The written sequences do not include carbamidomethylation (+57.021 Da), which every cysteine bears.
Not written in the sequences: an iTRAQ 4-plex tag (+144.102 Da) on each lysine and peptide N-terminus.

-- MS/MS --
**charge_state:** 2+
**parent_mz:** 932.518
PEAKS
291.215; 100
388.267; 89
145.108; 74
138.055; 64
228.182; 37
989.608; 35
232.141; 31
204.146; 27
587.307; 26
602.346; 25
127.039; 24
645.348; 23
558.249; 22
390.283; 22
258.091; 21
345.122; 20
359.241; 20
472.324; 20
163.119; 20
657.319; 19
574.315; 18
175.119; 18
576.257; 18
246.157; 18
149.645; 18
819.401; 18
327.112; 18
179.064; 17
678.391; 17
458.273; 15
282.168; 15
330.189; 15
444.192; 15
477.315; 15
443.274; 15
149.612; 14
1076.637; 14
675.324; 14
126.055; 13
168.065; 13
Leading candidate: SPCSVLSPMTKPK
Confidence: 0.99
Modified residues: only the fixed ones; Theoretical neutral mass: 1863.0323 Da; From protein: Ciliary microtubule inner protein 2A (Cimip2a, Q9D4K5); Protein's organism: Mus musculus; Residues the ladder does not order: P2-S4, P8-K11
Fragment assignments:
* 291.22 = y1
* 388.27 = y2
* 145.11 = whole tag
* 989.61 = y6
* 232.14 = b1
* 204.15 = a1
* 602.35 = int(PMTK)
* 558.25 = b4-H2O
* 345.12 = int(PCS)
* 657.32 = b5-H2O
* 576.26 = b4
* 327.11 = int(PCS-H2O)
* 444.19 = int(PCSV)
* 1076.64 = y7
* 675.32 = b5

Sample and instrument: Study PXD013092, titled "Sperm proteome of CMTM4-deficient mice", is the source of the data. Species sampled: Mus musculus. Cmtm4 knockout mice made by CRISPR-Cas9 show male infertility. Sperm proteins from pooled knockout and wild-type mice were compared by iTRAQ-labelled quantitative proteomics. The sample: material: sperm; itraq mix: Cmtm4 knockout and wild type. Proteins were subjected to digestion with trypsin. Recorded on Q Exactive.